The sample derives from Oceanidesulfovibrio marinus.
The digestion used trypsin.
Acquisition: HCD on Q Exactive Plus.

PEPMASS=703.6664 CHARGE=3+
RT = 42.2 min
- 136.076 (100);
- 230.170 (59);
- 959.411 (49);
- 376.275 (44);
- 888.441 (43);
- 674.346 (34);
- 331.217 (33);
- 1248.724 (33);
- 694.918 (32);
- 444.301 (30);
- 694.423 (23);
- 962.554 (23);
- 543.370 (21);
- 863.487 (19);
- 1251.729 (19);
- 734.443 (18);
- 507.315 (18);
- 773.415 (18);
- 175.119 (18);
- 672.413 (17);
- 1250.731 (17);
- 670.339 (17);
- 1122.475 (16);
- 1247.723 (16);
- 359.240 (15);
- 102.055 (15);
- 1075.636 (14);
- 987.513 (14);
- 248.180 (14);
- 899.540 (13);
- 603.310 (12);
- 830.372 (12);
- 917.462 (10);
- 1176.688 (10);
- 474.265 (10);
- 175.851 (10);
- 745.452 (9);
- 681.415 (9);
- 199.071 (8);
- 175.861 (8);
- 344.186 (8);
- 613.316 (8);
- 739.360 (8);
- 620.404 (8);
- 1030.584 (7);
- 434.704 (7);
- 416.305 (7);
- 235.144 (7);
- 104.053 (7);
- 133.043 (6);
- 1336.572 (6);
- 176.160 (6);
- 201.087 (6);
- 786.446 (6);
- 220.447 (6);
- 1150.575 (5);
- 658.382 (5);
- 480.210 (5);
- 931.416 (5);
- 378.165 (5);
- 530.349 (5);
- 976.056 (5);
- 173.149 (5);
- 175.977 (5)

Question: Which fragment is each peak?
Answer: 102.055 imm E, 133.043 imm C(cam), 136.076 imm Y, 175.119 y1, 230.170 whole tag, 359.240 y3, 378.165 int YVD, 474.265 y4, 603.310 y5, 613.316 b3, 670.339 b4, 674.346 y6, 773.415 y7, 830.372 b5, 888.441 y8, 931.416 a6, 959.411 b6, 987.513 y9, 1122.475 b7, 1150.575 y10, 1336.572 b9

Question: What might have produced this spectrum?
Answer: (+229.16)-YYGGC(+57.02)EYVDVAEDIAR - 99%
Looks chimeric with: (+229.16)-TIVENLMK(+229.16) (2+, m/z 703.43): 376.275 y1, 444.301 b2, 507.315 y2, 543.370 b3, 620.404 y3, 672.413 b4, 734.443 y4, 863.487 y5, 899.540 b6, 962.554 y6, 1030.584 b7, 1075.636 y7